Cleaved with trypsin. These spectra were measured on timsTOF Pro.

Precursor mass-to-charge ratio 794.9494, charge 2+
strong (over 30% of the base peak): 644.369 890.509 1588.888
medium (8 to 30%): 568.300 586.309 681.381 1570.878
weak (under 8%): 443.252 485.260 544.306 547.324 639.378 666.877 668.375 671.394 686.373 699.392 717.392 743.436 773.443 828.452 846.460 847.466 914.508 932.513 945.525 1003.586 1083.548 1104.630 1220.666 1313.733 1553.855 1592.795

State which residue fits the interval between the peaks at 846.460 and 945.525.
The gap is 99.065, which matches valine (V), residue mass 99.068.

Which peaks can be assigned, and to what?
y5 (547.324) | y6 (644.369) | y7 (743.436) | y8 (890.509) | y9 (1003.586) | y10 (1104.630) | y12++ (666.877) | y13++ (717.392) | b4 (485.260) | b5 (586.309) | b6 (699.392) | b7 (846.460) | b8 (945.525) | y10-NH3++ (544.306) | b5-H2O (568.300) | b6-H2O (681.381) | b7-H2O (828.452) | a6 (671.394) | prec (1588.888)

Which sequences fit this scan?
[+42.0106]-LTLDTIFVPNTGKK
Conf.: 85%

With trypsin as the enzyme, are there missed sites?
Uncut after K13; total 1.